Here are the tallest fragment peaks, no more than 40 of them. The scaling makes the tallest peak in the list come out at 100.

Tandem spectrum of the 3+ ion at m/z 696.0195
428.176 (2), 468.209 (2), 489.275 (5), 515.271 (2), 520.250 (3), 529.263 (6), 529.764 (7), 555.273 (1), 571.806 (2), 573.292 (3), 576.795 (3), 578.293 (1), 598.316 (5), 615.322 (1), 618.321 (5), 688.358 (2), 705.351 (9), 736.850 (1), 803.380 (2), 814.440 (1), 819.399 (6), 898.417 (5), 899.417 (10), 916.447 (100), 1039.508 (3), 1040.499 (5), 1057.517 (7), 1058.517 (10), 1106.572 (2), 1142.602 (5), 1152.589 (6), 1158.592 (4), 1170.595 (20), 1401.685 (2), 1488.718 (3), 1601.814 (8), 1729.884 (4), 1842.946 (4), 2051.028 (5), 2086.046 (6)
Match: ENLQLSKDEIPNSESINR
P(correct): 99%
Other possibilities: n/a
Share of listed intensity explained: 87%; Cleavages seen: 12 of 17; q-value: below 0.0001; Order not fixed by the main ion series: E1-N2, K7-D8, S15-R18
What each peak is:
428.176 2 PNSE internal
468.209 2 b4-NH3+
489.275 5 y4+
515.271 2 y9++
520.250 3 b9-H2O++
529.263 6 b9++
529.764 7 b9++ 13C
555.273 1 unassigned
571.806 2 unassigned
573.292 3 unassigned
576.795 3 b10-H2O++
578.293 1 unassigned
598.316 5 b5+
615.322 1 unassigned
618.321 5 y5+
688.358 2 unassigned
705.351 9 y6+
736.850 1 unassigned
803.380 2 unassigned
814.440 1 unassigned
819.399 6 y7+
898.417 5 unassigned
899.417 10 y8-NH3+
916.447 100 y8+
1039.508 3 b9-H2O+
1040.499 5 b9-NH3+
1057.517 7 b9+
1058.517 10 unassigned
1106.572 2 unassigned
1142.602 5 a10+
1152.589 6 b10-H2O+
1158.592 4 y10+
1170.595 20 b10+
1401.685 2 y12+
1488.718 3 y13+
1601.814 8 y14+
1729.884 4 y15+
1842.946 4 y16+
2051.028 5 unassigned
2086.046 6 parent+

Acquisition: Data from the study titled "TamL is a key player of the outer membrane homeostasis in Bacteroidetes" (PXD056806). Origin (species): Flavobacterium johnsoniae. Sample details: medium: CYE medium. Digestion protease: trypsin. Instrument = timsTOF Pro.